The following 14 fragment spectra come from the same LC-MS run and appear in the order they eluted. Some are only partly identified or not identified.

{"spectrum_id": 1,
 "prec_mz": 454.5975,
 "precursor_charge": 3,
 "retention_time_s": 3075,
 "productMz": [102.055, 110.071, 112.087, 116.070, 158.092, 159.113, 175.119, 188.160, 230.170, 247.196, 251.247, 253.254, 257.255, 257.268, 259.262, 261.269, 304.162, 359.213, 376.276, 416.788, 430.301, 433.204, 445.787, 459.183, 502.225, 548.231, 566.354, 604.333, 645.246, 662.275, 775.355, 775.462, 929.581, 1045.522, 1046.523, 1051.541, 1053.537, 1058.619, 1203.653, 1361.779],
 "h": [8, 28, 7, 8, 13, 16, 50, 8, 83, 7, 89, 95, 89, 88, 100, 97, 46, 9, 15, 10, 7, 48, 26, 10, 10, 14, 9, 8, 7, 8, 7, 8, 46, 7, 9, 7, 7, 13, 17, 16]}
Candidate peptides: {"(+229.16)-K(+229.16)LNN(+0.98)EER": "98%"}
Molecular formula: C52[13C]8H102N14[15N]2O19 | Mass error: -0.7 ppm | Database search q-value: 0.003 | Source protein: 14-3-3 protein epsilon (MGAL_10B065428, A0A8B6HI14) | Protein positions: 42-48
Peak annotations:
whole tag	230.170
y1	175.119
y3	433.204
y2	304.162
b4	929.581
precursor	1361.779
y4	548.231
b5	1058.619
y1-17	158.092
imm E	102.055
y5	662.275
y6	775.355
y5-17	645.246
imm R-17	112.087

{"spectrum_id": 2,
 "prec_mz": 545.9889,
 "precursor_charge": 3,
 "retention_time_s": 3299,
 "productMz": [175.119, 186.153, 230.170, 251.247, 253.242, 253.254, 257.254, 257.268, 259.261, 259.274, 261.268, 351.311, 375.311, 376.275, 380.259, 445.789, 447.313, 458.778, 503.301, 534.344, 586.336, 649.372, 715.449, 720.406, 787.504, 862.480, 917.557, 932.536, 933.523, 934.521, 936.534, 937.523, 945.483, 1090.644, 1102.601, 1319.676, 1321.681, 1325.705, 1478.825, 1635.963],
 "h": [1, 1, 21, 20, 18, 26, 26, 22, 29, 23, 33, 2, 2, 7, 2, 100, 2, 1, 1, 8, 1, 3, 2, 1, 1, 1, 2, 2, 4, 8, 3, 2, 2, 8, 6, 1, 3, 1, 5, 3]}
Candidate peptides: {"(+229.16)-K(+229.16)EAEAN(+0.98)SAK(+229.16)": "90%"}
Molecular formula: C62[13C]12H125N14[15N]3O23 | Mass error: +0.1 ppm | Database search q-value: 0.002 | Source protein: Band 7 domain-containing protein (MGAL_10B043190, A0A8B6GGD0) | Protein positions: 267-275
Peak annotations:
whole tag	230.170
y3	534.344
y1	376.275
b6	1102.601
y4	649.372
y2	447.313
b4^2	458.778
b3	787.504
y5	720.406

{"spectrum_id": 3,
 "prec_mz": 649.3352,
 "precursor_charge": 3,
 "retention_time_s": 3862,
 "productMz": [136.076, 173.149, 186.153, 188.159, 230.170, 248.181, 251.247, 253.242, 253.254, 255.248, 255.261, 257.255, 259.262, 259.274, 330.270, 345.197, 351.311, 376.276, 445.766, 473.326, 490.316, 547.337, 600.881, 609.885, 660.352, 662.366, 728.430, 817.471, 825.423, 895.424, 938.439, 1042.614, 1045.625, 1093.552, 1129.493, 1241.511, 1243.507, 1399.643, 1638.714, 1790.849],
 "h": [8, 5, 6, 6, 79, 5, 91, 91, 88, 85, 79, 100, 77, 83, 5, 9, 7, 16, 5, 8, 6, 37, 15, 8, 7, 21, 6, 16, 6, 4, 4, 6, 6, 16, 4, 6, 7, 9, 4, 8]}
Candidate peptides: {"(+229.16)-DK(+229.16)DGSC(+57.02)YN(+0.98)GNK(+229.16)": "90%"}
Molecular formula: C73[13C]12H135N18[15N]3O28S | Mass error: +0.9 ppm | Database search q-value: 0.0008 | Source protein: CUB domain-containing protein (MGAL_10B025430, A0A8B6HQM2) | Protein positions: 464-474
Peak annotations:
whole tag	230.170
y3	547.337
y4	662.366
b3	817.471
y1	376.276
b1	345.197
b8	1399.643
imm Y	136.076
y2	490.316
y5	825.423
y8	1129.493

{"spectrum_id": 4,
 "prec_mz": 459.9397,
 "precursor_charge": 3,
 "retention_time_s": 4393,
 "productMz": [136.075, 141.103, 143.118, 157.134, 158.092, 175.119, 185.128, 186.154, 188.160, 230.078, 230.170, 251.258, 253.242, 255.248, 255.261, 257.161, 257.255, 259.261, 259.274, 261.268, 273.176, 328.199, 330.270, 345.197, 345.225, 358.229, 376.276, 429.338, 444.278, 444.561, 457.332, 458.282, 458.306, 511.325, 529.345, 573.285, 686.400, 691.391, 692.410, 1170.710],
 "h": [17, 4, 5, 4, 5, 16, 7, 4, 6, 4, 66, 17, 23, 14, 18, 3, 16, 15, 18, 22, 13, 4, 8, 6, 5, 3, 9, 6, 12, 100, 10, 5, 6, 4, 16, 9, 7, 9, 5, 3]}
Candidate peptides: {"K(+229.16)VNDYALAVR": "80%", "(+229.16)-KVNDYALAVR": "15%"}
The fragments leave the site open.
Source protein: Cytochrome c oxidase subunit 5A, mitochondrial (MGAL_10B070597, A0A8B6C1B9) | Protein positions: 155-164
Peak annotations (first sequence):
whole tag	230.170
imm Y	136.075
y1	175.119
y5	529.345
b2	457.332
a1	330.270
b4	686.400
y4	458.306
a2	429.338
y1-17	158.092
y3	345.225
y6	692.410
y3-17	328.199
y2-17	257.161

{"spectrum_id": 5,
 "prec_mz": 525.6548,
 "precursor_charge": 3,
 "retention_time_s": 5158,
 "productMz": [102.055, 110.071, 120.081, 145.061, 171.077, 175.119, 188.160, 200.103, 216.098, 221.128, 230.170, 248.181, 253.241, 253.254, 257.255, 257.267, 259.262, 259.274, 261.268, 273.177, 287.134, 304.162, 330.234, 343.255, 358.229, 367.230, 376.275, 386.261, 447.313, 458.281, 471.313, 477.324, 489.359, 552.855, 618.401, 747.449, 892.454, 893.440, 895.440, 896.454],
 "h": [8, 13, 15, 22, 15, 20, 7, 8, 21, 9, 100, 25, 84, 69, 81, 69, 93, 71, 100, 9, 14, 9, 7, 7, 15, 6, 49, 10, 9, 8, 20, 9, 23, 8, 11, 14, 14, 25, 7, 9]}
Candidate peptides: {"SGAAAIK(+229.16)EELK(+229.16)": "90%"}
Molecular formula: C64[13C]8H125N15[15N]2O21 | Mass error: -1.2 ppm | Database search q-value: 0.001 | Source protein: Saposin (MGAL_10B011361, A0A8B6D0W8) | Protein positions: 783-793
Peak annotations:
whole tag	230.170
y1	376.275
y2	489.359
b2	145.061
b3	216.098
y4	747.449
b4	287.134
y3	618.401
y5^2	552.855
imm E	102.055

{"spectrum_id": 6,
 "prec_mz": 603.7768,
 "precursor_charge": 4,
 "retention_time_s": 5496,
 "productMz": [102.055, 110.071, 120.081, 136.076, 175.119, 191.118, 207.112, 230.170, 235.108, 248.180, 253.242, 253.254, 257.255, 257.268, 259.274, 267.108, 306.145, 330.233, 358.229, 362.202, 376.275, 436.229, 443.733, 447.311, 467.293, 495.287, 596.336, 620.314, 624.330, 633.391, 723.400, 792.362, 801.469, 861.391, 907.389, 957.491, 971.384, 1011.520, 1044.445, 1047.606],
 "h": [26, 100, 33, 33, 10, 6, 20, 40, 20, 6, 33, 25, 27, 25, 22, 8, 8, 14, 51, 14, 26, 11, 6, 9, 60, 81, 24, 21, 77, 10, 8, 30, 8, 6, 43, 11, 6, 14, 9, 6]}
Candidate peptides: {"(+229.16)-QHEVYAAFEHN(+0.98)GDM(+15.99)TNFR": "50%", "none of these": "50%"}
Peak annotations:
imm H	110.071
b2	495.287
b3	624.330
a2	467.293
b1	358.229
y8-64	907.389
whole tag	230.170
imm Y	136.076
imm F	120.081
y7-64	792.362
imm E	102.055
a3	596.336
y5-64	620.314
int(YA-28)	207.112
int(YA)	235.108
b4^2	362.202
a1	330.233
y3	436.229
b6	957.491
y1	175.119
y9-64	1044.445
int(HE)	267.108
int(YAA)	306.145
b4	723.400
y8	971.384
b5^2	443.733

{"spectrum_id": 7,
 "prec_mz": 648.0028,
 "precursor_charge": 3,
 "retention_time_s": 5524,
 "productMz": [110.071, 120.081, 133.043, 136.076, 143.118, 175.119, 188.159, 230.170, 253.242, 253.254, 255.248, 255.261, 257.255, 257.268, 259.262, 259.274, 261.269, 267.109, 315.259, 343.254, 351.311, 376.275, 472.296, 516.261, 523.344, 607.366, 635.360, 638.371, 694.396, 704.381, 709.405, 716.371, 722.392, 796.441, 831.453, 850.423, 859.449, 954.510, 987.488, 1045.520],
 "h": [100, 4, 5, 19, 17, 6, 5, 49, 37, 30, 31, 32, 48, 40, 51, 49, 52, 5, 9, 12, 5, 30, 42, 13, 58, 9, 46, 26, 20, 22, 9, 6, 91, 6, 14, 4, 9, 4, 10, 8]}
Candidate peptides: {"(+229.16)-IEYSHEGTSAN(+0.98)FK(+229.16)": "99%"}
Molecular formula: C81[13C]8H134N18[15N]2O28 | Mass error: -1.0 ppm | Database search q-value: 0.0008 | Source protein: Uncharacterized protein (MGAL_10B007857, A0A8B6DKJ4) | Protein positions: 66-78
Peak annotations:
imm H	110.071
b4	722.392
y2	523.344
whole tag	230.170
b3	635.360
b2	472.296
y1	376.275
y3	638.371
b4-18	704.381
a4	694.396
imm Y	136.076
a5	831.453
b1	343.254
b5	859.449
a3	607.366
a1	315.259
y4	709.405
b7	1045.520
y5	796.441
int(HE)	267.109
y7	954.510
imm F	120.081

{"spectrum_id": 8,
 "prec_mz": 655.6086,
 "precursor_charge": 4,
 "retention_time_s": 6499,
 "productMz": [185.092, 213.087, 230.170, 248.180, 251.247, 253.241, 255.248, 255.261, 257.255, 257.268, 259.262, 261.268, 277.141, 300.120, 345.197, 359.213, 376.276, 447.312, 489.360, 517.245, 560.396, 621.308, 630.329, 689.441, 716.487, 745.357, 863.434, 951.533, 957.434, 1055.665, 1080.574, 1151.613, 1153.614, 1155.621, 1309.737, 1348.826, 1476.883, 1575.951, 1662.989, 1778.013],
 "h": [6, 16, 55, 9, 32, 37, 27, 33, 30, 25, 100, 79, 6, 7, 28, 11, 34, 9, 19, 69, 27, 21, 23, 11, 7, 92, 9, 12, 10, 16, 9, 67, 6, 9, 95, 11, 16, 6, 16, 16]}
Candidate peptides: {"(+229.16)-N(+0.98)GDLDPDSVQHRPLEGVAIK(+229.16)": "98%"}
Molecular formula: C108[13C]8H189N29[15N]2O37 | Mass error: -0.6 ppm | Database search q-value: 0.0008 | Source protein: ABC-type glutathione-S-conjugate transporter (MGAL_10B069087, A0A8B6BQI9) | Protein positions: 632-651
Peak annotations:
b5	745.357
b3	517.245
whole tag	230.170
y1	376.276
b1	345.197
y3	560.396
b4	630.329
y2	489.360
y13	1662.989
y14	1778.013
y8	1055.665
y11	1476.883
y10	1348.826
b7	957.434
int(PDS)	300.120
y5	716.487
y12	1575.951

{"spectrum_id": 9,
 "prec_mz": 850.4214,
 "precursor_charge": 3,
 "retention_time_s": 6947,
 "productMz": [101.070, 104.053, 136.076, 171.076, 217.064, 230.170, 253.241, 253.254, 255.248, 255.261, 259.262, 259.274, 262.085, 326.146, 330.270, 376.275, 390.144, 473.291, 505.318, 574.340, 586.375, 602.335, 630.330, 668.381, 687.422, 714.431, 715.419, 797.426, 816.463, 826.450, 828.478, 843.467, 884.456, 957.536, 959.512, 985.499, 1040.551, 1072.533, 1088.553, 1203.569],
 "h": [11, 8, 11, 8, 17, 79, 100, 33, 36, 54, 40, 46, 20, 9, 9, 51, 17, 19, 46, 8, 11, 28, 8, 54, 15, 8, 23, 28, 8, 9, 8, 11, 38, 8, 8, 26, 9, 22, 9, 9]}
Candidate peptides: {"M(+15.99)NQIK(+229.16)DEIEMSTSEYEK(+229.16)": "99%"}
Molecular formula: C102[13C]8H179N23[15N]2O39S2 | Mass error: -0.7 ppm | Source protein: Chaperonin GroEL (MGAL_10B065034, A0A8B6GSX9) | Protein positions: 369-385
Peak annotations:
whole tag	230.170
y3	668.381
y1	376.275
y2	505.318
y5	884.456
int(K(+229.16)DE)	602.335
y4	797.426
y6	985.499
int(IK(+229.16)DE)	715.419
y7	1072.533
b2	262.085
b3	390.144
imm Y	136.076
b5-17	843.467
int(IK(+229.16)D)	586.375
imm Q	101.070
b3-64	326.146
b7-64	1040.551
y8	1203.569
int(QIK(+229.16)D)	714.431
imm M	104.053

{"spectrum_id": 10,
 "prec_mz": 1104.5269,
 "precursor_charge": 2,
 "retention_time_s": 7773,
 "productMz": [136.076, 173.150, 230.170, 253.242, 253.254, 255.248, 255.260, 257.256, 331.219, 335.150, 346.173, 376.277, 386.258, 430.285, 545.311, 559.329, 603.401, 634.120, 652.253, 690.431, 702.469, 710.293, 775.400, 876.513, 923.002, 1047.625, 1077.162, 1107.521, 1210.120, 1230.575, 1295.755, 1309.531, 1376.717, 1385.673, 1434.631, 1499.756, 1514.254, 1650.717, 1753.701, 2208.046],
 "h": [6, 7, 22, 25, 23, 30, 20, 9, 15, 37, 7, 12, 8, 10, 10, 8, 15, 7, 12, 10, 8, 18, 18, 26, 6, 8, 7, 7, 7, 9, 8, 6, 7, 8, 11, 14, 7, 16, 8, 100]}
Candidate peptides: {"(+229.16)-TVETDYYQGVIPYDC(+57.02)R": "99%"}
Molecular formula: C95[13C]4H147N22[15N]O32S | Mass error: -0.7 ppm | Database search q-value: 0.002 | Source protein: ZP domain-containing protein (MGAL_10B089244, A0A8B6GJD2) | Protein positions: 213-228 | Peptide ends: one end was not made by the enzyme
Peak annotations:
precursor	2208.046
y2	335.150
whole tag	230.170
b5	775.400
y5	710.293
b1	331.219
b2	430.285
b10	1385.673
b3	559.329
y9	1107.521
imm Y	136.076

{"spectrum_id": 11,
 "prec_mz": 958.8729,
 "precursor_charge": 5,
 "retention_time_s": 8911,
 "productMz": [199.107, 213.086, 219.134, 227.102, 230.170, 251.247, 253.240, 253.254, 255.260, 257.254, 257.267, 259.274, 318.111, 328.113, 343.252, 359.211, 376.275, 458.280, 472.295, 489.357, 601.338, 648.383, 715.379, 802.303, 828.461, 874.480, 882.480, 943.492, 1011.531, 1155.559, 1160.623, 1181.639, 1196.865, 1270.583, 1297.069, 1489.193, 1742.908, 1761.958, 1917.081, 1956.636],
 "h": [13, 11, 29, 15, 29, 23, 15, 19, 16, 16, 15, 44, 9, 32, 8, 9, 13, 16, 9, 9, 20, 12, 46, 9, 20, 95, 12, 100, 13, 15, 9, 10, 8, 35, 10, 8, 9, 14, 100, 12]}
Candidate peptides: {"(+229.16)-ELENIDPDDPESNLLEGMEIENN(+0.98)GHPHLVQGLHPENSAK(+229.16)": "40%", "(+229.16)-ELENIDPDDPESNLLEGMEIENNGHPHLVQGLHPENSAK(+229.16) picked at isotope +1": "30%", "(+229.16)-ELENIDPDDPESN(+0.98)LLEGMEIENNGHPHLVQGLHPENSAK(+229.16)": "5%", "(+229.16)-ELENIDPDDPESNLLEGMEIEN(+0.98)NGHPHLVQGLHPENSAK(+229.16)": "5%", "none of these": "20%"}
A deamidated peptide is hard to tell from a heavier isotope of the unmodified one.
Source protein: Uncharacterized protein (MGAL_10B079469, A0A8B6F4P3) | Protein positions: 74-112
Peak annotations (first sequence):
b6	943.492
y6	874.480
b4	715.379
b9	1270.583
int(DPD)	328.113
whole tag	230.170
b3	601.338
b5	828.461
int(PE)	227.102
b8	1155.559
y1	376.275
y7	1011.531
int(PE-28)	199.107
y4	648.383
int(DP)	213.086
y9	1181.639
b1	359.211
int(EGM)	318.111
b2	472.295

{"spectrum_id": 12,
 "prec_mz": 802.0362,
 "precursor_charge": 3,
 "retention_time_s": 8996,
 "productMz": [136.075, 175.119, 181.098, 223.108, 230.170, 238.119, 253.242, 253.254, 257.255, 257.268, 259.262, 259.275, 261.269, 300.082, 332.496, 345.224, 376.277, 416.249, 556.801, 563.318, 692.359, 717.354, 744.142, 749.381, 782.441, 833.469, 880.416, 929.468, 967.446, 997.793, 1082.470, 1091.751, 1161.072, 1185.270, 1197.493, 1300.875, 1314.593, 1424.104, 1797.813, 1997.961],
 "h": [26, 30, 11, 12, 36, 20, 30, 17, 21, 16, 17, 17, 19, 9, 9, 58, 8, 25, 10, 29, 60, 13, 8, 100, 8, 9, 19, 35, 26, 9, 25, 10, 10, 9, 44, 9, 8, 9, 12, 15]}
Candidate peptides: {"(+229.16)-WFEGPTM(+15.99)IDDSYEQN(+0.98)GIR": "99%"}
Molecular formula: C103[13C]4H155N24[15N]O36S | Mass error: -1.0 ppm | Source protein: Ig-like domain-containing protein (MGAL_10B033035, A0A8B6EE65) | Protein positions: 57-74
Peak annotations:
b4	749.381
b3	692.359
y3	345.224
y10	1197.493
whole tag	230.170
b6-18	929.468
y1	175.119
b2	563.318
imm Y	136.075
y8	967.446
b1	416.249
y9	1082.470
y7	880.416
y6	717.354

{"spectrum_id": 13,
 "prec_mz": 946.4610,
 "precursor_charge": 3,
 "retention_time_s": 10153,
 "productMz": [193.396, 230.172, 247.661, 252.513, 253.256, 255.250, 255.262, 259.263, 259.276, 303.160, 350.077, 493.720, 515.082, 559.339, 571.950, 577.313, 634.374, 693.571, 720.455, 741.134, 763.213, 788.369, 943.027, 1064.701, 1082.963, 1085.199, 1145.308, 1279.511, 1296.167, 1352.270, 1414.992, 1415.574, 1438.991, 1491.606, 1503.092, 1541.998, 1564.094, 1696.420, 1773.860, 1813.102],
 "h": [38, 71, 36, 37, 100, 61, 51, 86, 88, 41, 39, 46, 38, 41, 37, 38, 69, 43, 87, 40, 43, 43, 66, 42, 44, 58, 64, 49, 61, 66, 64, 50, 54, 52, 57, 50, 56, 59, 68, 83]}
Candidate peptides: {"(+229.16)-ILYTFDNGNSGN(+0.98)GDFEIDGGSGK(+229.16) picked at isotope +1": "35%", "(+229.16)-ILYTFDN(+0.98)GNSGNGDFEIDGGSGK(+229.16) picked at isotope +1": "15%", "(+229.16)-ILYTFDNGN(+0.98)SGNGDFEIDGGSGK(+229.16) picked at isotope +1": "5%", "none of these": "45%"}
Peak annotations (first sequence):
b4	720.455
whole tag	230.172
y5	634.374
y4-18	559.339

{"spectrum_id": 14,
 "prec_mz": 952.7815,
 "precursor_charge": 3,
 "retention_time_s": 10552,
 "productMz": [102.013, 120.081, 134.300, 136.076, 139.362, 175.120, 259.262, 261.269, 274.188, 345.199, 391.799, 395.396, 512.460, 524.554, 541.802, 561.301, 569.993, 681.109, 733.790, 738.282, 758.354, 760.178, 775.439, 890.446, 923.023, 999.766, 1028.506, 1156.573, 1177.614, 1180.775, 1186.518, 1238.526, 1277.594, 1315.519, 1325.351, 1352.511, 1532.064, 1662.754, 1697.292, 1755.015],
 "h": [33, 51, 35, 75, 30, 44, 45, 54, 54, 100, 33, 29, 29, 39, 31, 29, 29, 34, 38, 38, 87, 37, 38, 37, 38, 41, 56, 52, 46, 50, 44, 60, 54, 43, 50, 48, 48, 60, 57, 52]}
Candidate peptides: {"(+229.16)-N(+0.98)SYYVDTGFM(+15.99)YLEHDLTTGEVR": "90%"}
Molecular formula: C124[13C]4H187N28[15N]O43S | Mass error: +2.2 ppm | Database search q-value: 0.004 | Source protein: Uncharacterized protein (MGAL_10B021717, A0A8B6FP69) | Protein positions: 16-37
Peak annotations:
b1	345.199
b4	758.354
imm Y	136.076
y2	274.188
b9	1277.594
y10	1156.573
imm F	120.081
y1	175.120
y7	775.439
y5	561.301

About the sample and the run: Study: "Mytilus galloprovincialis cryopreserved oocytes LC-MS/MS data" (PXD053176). In terms of species, the sample is from Mytilus galloprovincialis. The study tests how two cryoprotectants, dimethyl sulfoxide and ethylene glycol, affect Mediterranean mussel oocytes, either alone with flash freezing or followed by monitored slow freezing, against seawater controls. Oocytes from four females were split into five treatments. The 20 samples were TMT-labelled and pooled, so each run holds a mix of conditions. Sample details: material: oocytes; multiplexed conditions: seawater control, DMSO 1.5 M, ethylene glycol 1.5 M, each cryoprotectant with flash freezing or monitored slow freezing; fraction: 3. Enzyme: trypsin. MS used: LTQ Orbitrap Elite.